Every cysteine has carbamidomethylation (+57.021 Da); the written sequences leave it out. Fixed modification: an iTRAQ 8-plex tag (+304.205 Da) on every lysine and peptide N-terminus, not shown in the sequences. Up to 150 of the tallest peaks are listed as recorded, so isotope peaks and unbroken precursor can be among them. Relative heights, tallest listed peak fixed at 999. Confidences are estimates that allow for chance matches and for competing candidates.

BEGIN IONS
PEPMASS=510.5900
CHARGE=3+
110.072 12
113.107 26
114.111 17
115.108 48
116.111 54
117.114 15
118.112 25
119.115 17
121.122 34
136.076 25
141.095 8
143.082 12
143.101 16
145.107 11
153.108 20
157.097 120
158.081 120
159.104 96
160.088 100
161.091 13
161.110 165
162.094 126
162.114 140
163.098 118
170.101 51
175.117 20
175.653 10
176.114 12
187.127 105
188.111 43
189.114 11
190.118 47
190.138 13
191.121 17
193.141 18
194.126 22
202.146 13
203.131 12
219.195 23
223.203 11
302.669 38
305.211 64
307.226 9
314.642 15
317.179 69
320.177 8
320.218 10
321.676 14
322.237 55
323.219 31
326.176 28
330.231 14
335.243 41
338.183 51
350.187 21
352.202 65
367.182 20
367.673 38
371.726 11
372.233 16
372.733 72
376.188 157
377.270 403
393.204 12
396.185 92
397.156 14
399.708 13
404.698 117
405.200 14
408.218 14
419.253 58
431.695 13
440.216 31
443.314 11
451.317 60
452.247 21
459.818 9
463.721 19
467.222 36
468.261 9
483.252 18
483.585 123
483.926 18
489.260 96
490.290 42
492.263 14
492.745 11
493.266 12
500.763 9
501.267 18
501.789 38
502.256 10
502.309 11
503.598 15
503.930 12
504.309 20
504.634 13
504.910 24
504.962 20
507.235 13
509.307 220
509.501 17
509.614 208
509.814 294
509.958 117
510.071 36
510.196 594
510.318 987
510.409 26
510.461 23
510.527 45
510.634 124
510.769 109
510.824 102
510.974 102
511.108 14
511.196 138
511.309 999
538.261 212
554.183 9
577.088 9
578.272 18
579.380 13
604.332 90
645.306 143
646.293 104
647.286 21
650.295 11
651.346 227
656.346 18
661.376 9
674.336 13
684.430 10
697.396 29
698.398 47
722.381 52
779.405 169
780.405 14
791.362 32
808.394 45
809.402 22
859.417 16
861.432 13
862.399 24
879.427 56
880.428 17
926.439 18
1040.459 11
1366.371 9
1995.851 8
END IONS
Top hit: NANM[Oxidation]GAIAEYR
Probability correct: 0.99
Modified residues: oxidation on M4; Precursor mass error: -8.4 ppm; Explained intensity: 17%; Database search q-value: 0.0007; Species: Phaeodactylum tricornutum
Explained peaks: 651.346 is y5, 538.261 is y4, 779.405 is y7, 489.260 is precursor-CH4SO^3, 604.332 is b3, 305.211 is whole tag, 419.253 is b1, 879.427 is b6, 116.111 is tag reporter, 722.381 is y6, 338.183 is y2, 115.108 is tag reporter, 808.394 is b5, 490.290 is b2, 467.222 is y3, 121.122 is tag reporter, 791.362 is b5-NH3, 326.176 is y5^2, 113.107 is tag reporter, 118.112 is tag reporter, 136.076 is imm Y, 504.910 is precursor-NH3^3, 862.399 is b6-NH3, 809.402 is b5 iso1, 175.117 is y1, 463.721 is y8^2, 926.439 is y8, 114.111 is tag reporter, 880.428 is b6 iso1, 119.115 is tag reporter, 117.114 is tag reporter, 780.405 is y7 iso1, 861.432 is b6-H2O

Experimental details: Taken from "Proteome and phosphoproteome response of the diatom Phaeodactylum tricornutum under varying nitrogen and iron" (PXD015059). The biological source of the sample is Phaeodactylum tricornutum. Sample details: material: cells. The sample was digested using trypsin. For these measurements the instrument was LTQ Orbitrap Velos.